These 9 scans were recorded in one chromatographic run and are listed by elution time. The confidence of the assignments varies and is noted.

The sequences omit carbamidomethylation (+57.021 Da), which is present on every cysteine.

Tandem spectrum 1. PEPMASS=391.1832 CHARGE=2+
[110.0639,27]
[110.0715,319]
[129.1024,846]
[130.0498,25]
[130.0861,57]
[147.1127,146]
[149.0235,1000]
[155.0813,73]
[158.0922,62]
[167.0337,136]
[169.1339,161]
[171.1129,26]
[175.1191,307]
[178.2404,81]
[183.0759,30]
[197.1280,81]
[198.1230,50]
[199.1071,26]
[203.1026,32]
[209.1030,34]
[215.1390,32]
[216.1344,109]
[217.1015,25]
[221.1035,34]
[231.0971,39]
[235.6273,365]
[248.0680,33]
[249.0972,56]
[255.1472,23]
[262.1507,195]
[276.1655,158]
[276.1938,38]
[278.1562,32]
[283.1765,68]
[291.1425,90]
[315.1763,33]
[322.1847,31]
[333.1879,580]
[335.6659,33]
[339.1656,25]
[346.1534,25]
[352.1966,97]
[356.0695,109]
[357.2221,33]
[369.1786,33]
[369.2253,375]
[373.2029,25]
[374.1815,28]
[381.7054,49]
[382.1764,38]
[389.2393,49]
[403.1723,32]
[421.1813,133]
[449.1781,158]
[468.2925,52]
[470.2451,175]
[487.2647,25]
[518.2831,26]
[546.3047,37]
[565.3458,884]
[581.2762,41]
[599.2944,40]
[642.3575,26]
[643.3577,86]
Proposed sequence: [-17.0265]-QAEHASR
Confidence in the match: 99%
Modified residues: cyclisation to pyroglutamate on the N-terminus | Theoretical neutral mass: 780.3515 Da | Precursor mass error: +0.5 ppm | Bonds covered: 6 of 6 | Order taken from the database: none
Peaks accounted for:
- 110.0715: H immonium
- 155.0813: a_2
- 158.0922: y_1-NH3
- 175.1191: y_1
- 183.0759: b_2
- 235.6273: y_4 2+
- 262.1507: y_2
- 291.1425: y_5-H2O 2+
- 315.1763: y_3-H2O
- 333.1879: y_3
- 335.6659: y_6 2+
- 382.1764: p-H2O 2+
- 421.1813: a_4
- 449.1781: b_4
- 470.2451: y_4
- 581.2762: y_5-H2O
- 599.2944: y_5

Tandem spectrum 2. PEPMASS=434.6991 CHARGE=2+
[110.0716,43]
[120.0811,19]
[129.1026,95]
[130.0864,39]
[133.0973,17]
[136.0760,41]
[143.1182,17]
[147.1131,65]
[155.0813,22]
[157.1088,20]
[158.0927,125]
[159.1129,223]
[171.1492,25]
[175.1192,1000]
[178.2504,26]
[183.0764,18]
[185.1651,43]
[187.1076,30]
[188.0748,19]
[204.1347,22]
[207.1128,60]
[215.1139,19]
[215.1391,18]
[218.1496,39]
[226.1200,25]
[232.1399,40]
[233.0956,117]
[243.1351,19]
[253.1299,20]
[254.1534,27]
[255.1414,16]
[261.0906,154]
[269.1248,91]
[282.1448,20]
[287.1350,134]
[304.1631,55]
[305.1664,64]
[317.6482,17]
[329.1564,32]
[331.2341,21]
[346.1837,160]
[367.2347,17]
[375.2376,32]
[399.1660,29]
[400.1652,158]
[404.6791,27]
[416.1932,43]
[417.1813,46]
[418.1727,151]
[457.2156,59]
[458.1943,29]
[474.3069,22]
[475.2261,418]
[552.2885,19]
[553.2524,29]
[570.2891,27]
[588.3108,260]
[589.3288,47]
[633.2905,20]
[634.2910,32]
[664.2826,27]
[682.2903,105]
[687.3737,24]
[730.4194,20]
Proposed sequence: SFPENM[+15.9949]K
Confidence in the match: 90%
Modified residues: oxidation on M6 | Theoretical neutral mass: 867.3797 Da | Precursor mass error: +4.6 ppm | Bonds covered: 3 of 6 | Order taken from the database: S1-F2, E4-M6
Peaks accounted for:
- 120.0811: F immonium
- 129.1026: y_1-H2O
- 130.0864: y_1-NH3
- 147.1131: y_1
- 207.1128: a_2
- 269.1248: y_4 2+
- 304.1631: a_3
- 317.6482: y_5 2+
- 570.2891: y_5-CH4SO
- 634.2910: y_5

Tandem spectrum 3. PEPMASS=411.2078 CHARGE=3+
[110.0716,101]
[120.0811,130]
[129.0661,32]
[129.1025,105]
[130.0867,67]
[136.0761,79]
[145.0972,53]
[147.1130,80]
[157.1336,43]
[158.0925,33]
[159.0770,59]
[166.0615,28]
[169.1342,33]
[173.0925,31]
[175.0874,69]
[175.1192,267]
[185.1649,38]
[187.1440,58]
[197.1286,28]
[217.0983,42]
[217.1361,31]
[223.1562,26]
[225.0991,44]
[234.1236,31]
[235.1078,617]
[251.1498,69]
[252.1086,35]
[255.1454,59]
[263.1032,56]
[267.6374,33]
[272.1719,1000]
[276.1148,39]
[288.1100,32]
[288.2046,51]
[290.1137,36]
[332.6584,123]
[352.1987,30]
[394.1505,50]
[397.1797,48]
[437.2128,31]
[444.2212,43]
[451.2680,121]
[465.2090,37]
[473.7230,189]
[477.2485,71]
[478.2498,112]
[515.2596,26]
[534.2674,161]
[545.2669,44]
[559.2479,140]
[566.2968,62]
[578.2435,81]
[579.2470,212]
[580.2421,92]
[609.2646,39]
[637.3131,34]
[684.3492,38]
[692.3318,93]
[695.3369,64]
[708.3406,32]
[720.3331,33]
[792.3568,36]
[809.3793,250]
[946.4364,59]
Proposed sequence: ATLHNEDYIR
Confidence in the match: 99%
Modified residues: none | Theoretical neutral mass: 1230.5993 Da | Precursor mass error: +1.8 ppm | Bonds covered: 8 of 9 | Order taken from the database: A1-T2
Peaks accounted for:
- 110.0716: H immonium
- 136.0761: Y immonium
- 145.0972: a_2
- 158.0925: y_1-NH3
- 173.0925: b_2
- 175.1192: y_1
- 288.2046: y_2
- 352.1987: internal TLH
- 451.2680: y_3
- 465.2090: y_7-NH3 2+
- 473.7230: y_7 2+
- 566.2968: y_4
- 695.3369: y_5
- 792.3568: y_6-NH3
- 809.3793: y_6
- 946.4364: y_7

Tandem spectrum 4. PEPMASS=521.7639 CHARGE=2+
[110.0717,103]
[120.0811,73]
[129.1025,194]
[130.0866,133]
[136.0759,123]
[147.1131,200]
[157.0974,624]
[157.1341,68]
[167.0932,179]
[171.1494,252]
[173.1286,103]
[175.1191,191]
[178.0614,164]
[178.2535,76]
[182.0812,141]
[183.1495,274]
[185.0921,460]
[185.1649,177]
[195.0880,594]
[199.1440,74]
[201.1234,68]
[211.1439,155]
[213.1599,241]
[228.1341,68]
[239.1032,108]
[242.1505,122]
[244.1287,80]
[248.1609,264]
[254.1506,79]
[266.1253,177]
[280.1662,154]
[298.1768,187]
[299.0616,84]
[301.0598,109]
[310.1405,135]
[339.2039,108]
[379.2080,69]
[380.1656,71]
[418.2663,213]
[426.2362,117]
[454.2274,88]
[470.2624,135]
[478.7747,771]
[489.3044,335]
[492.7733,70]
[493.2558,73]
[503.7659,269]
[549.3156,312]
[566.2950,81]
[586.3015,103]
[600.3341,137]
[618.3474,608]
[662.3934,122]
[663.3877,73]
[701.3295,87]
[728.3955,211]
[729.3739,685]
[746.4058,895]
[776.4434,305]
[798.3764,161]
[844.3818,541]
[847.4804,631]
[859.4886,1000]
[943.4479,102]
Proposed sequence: VVDYYVER
Confidence in the match: 90%
Modified residues: none | Theoretical neutral mass: 1041.5131 Da | Precursor mass error: +0.1 ppm | Bonds covered: 4 of 7 | Order taken from the database: D3-Y4, Y5-E7
Peaks accounted for:
- 136.0759: Y immonium
- 171.1494: a_2
- 175.1191: y_1
- 199.1440: b_2
- 566.2950: y_4
- 844.3818: y_6
- 943.4479: y_7
Likely interfering peptide: SPLQEAGLTK (2+, m/z 522.29): y_1 147.1131, b_2 185.0921, y_2 248.1609, b_3 298.1768, y_4 418.2663, b_4 426.2362, y_5 489.3044, y_6 618.3474, y_7 746.4058, y_8 859.4886

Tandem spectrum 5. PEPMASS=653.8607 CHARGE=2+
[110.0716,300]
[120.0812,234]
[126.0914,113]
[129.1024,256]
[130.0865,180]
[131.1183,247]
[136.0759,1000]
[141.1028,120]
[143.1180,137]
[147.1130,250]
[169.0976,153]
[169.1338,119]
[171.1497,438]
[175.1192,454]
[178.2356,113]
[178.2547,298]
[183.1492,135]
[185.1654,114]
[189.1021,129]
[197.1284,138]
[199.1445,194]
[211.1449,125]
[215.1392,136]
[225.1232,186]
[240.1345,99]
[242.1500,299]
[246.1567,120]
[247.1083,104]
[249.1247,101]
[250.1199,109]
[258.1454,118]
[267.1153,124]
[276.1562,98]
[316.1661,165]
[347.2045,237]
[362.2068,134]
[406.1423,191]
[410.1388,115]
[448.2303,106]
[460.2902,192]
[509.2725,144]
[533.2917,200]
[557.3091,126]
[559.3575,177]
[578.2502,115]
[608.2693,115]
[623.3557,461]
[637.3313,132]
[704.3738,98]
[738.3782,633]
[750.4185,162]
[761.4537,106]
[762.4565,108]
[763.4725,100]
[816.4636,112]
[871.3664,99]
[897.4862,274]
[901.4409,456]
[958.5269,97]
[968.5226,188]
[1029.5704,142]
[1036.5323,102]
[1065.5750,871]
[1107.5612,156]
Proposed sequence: IQPAFLQFSAGK
Confidence in the match: 99%
Modified residues: none | Theoretical neutral mass: 1305.7081 Da | Precursor mass error: -1.0 ppm | Bonds covered: 8 of 11 | Order taken from the database: I1-Q2, S9-G11
Peaks accounted for:
- 120.0812: F immonium
- 129.1024: y_1-H2O
- 130.0865: y_1-NH3
- 147.1130: y_1
- 225.1232: b_2-NH3
- 242.1500: b_2
- 258.1454: y_3-NH3
- 316.1661: internal PAF
- 362.2068: y_4
- 509.2725: y_5
- 533.2917: y_10 2+
- 557.3091: b_5
- 637.3313: y_6
- 704.3738: internal PAFLQF
- 750.4185: y_7
- 897.4862: y_8
- 968.5226: y_9
- 1065.5750: y_10

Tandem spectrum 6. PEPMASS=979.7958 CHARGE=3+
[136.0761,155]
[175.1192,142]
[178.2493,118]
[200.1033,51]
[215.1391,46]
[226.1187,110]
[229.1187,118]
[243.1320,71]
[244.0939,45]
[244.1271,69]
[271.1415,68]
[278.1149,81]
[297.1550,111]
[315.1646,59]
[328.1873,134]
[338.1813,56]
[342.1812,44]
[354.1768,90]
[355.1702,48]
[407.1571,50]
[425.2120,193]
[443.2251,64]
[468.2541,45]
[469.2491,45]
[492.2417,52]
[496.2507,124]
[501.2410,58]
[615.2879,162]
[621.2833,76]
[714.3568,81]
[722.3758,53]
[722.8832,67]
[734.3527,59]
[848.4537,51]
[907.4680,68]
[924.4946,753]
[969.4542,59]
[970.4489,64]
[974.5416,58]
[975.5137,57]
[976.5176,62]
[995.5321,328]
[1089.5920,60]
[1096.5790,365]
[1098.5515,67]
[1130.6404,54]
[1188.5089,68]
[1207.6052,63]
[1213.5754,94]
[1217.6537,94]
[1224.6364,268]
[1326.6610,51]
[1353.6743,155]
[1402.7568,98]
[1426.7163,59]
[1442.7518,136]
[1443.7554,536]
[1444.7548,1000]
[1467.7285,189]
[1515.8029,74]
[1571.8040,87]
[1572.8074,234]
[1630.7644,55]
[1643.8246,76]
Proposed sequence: HLETLSDNYDYM[+15.9949]IIDSEAGLEHISR
Confidence in the match: 60%
Peaks accounted for:
- 136.0761: Y immonium
- 175.1192: y_1
- 1098.5515: y_10
- 1188.5089: b_10
- 1213.5754: y_11
- 1326.6610: y_12
Likely interfering peptide: AATAAGAPEGAIQLIETTDR (2+, m/z 978.51): b_3 244.1271, b_4 315.1646, b_6 443.2251, y_4 492.2417, y_5 621.2833, y_8 975.5137, y_13 1442.7518

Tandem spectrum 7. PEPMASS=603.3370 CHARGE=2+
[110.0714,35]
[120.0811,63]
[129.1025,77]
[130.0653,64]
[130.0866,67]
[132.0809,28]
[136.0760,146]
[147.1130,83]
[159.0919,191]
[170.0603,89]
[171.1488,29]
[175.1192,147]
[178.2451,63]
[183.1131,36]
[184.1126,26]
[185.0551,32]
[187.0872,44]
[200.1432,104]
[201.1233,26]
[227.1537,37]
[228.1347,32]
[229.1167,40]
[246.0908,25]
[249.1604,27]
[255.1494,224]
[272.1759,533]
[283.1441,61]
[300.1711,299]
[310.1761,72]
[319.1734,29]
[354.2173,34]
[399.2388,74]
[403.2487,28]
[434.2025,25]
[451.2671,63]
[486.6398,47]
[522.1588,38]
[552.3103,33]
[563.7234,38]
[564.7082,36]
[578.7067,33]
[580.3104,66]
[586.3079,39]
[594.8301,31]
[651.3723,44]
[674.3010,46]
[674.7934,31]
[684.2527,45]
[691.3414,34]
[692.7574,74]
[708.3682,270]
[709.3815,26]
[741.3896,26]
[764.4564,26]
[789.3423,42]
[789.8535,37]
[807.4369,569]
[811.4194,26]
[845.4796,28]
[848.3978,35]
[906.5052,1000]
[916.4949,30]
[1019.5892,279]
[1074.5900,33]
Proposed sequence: WLVVQEYLR
Confidence in the match: 99%
Modified residues: none | Theoretical neutral mass: 1204.6604 Da | Precursor mass error: -0.8 ppm | Bonds covered: 7 of 8 | Order taken from the database: Y7-L8
Peaks accounted for:
- 136.0760: Y immonium
- 159.0919: W immonium
- 175.1192: y_1
- 228.1347: internal VQ
- 272.1759: a_2
- 300.1711: b_2
- 399.2388: b_3
- 451.2671: y_3
- 580.3104: y_4
- 594.8301: p-NH3 2+
- 691.3414: y_5-NH3
- 708.3682: y_5
- 807.4369: y_6
- 906.5052: y_7
- 1019.5892: y_8

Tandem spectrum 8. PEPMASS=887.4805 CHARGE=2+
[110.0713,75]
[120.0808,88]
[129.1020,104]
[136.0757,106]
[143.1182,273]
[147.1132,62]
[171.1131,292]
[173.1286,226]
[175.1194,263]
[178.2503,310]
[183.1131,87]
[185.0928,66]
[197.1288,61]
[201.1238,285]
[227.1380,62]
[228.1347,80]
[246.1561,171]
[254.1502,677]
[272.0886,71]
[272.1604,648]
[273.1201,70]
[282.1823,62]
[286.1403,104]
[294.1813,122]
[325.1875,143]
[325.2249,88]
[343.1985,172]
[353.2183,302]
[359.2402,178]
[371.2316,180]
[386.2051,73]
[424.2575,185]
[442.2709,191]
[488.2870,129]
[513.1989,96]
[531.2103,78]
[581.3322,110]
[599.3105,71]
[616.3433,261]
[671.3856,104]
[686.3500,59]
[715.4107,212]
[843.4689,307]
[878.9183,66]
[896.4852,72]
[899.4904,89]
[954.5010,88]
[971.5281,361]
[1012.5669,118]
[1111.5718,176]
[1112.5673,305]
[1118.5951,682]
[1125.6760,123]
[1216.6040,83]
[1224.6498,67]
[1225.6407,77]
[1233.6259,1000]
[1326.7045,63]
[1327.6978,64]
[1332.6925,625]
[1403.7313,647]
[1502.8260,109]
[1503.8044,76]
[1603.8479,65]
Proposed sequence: AVTVAVDFQQVQELAR
Confidence in the match: 99%
Modified residues: none | Theoretical neutral mass: 1772.9421 Da | Precursor mass error: +2.5 ppm | Bonds covered: 14 of 15 | Order taken from the database: A1-V2
Peaks accounted for:
- 120.0808: F immonium
- 143.1182: a_2
- 171.1131: b_2
- 173.1286: internal VT-CO
- 175.1194: y_1
- 183.1131: internal VT-H2O
- 201.1238: internal VT
- 228.1347: internal QV
- 246.1561: y_2
- 254.1502: b_3-H2O
- 272.1604: b_3
- 286.1403: internal AVD
- 353.2183: b_4-H2O
- 359.2402: y_3
- 371.2316: b_4
- 424.2575: b_5-H2O
- 442.2709: b_5
- 488.2870: y_4
- 599.3105: y_5-NH3
- 616.3433: y_5
- 715.4107: y_6
- 843.4689: y_7
- 954.5010: y_8-NH3
- 971.5281: y_8
- 1118.5951: y_9
- 1216.6040: y_10-NH3
- 1233.6259: y_10
- 1332.6925: y_11
- 1403.7313: y_12
- 1603.8479: y_14

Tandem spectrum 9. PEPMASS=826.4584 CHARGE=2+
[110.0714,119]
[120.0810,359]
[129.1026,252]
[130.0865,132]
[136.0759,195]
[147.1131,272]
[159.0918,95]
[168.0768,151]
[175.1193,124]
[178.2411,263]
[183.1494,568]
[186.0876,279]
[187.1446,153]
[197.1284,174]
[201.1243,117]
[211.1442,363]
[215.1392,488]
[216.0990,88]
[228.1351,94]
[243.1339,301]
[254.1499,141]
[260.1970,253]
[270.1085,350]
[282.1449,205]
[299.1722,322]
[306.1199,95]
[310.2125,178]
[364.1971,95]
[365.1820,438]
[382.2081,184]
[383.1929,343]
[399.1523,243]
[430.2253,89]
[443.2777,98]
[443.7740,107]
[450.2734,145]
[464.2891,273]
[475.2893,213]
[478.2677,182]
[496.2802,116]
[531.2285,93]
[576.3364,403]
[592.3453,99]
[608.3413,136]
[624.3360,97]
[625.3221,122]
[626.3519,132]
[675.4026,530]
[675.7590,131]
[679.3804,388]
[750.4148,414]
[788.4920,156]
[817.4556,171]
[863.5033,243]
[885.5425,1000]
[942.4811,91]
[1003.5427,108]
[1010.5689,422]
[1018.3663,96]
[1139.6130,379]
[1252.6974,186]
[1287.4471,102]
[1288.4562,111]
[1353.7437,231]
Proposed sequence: QGLTLEFLASQGFLK
Confidence in the match: 99%
Modified residues: none | Theoretical neutral mass: 1650.8981 Da | Precursor mass error: +2.5 ppm | Bonds covered: 12 of 14 | From protein: Riboflavin synthase (Moth_0916, Q2RK06) | Order taken from the database: Q1-G2, G12-F13
Peaks accounted for:
- 120.0810: F immonium
- 129.1026: y_1-H2O
- 130.0865: y_1-NH3
- 147.1131: y_1
- 168.0768: b_2-H2O
- 186.0876: b_2
- 260.1970: y_2
- 282.1449: b_3-NH3
- 299.1722: b_3
- 382.2081: b_4-H2O
- 383.1929: b_4-NH3
- 464.2891: y_4
- 496.2802: b_5-NH3
- 592.3453: y_5
- 624.3360: b_6-H2O
- 625.3221: b_6-NH3
- 679.3804: y_6
- 750.4148: y_7
- 817.4556: p-H2O 2+
- 863.5033: y_8
- 1010.5689: y_9
- 1139.6130: y_10
- 1252.6974: y_11
- 1353.7437: y_12

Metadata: Sample organism: Moorella thermoacetica ATCC 39073. Proteins extracted with 1% SDS and 8 M urea, sonicated, trypsin digested, C18 spin column cleanup; EASY-nano-LC 1200 coupled to Orbitrap Fusion Lumos, DDA, label-free. Conditions of this sample: strain: ATCC 39073. Enzymatic digestion was performed using trypsin. Instrument used: Orbitrap Fusion Lumos. Fragmentation used: HCD.